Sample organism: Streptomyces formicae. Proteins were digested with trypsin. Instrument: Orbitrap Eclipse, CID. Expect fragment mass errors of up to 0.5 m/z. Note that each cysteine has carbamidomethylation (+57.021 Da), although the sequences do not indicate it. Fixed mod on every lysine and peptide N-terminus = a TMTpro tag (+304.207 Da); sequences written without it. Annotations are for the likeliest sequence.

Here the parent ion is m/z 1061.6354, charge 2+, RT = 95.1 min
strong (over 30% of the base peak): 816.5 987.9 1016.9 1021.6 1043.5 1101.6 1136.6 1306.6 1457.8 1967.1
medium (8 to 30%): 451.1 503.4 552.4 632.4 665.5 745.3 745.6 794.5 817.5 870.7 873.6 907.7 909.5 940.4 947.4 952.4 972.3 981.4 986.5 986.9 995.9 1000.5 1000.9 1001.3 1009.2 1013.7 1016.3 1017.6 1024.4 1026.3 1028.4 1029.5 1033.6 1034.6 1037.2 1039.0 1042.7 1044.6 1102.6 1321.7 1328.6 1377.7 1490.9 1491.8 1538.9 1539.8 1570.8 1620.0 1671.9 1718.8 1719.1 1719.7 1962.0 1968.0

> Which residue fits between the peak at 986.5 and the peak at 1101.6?
Taking the difference yields 115.1, in agreement with aspartate (D), residue mass 115.0.

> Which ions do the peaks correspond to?
552.4: y2 | 665.5: y3 | 794.5: y4 | 907.7: y5 | 1021.6: y6 | 1136.6: y7 | 1306.6: y9 | 1377.7: y10 | 1490.9: y11 | 1620.0: y12 | 1718.8: y13 | 503.4: b2 | 632.4: b3 | 816.5: b5 | 873.6: b6 | 986.5: b7 | 1101.6: b8 | 1328.6: b10 | 1457.8: b11 | 1570.8: b12 | 1671.9: b13 | 817.5: b5 M+1 | 1102.6: b8 M+1 | 1491.8: y11 M+1

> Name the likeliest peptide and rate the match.
VVELAGLDNLELTK, 0.99

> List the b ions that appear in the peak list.
b2, b3, b5, b6, b7, b8, b10, b11, b12 and b13.

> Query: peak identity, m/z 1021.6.
The ion y6 gives the peak at m/z 1021.6; it corresponds to the last 6 residues (NLELTK), charge 1+.

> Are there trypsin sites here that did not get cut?
None were missed.

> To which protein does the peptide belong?
Ribose ABC transporter, periplasmic ribose-binding protein RbsB (KY5_6928, A0A291QKB2), residues 180 to 193.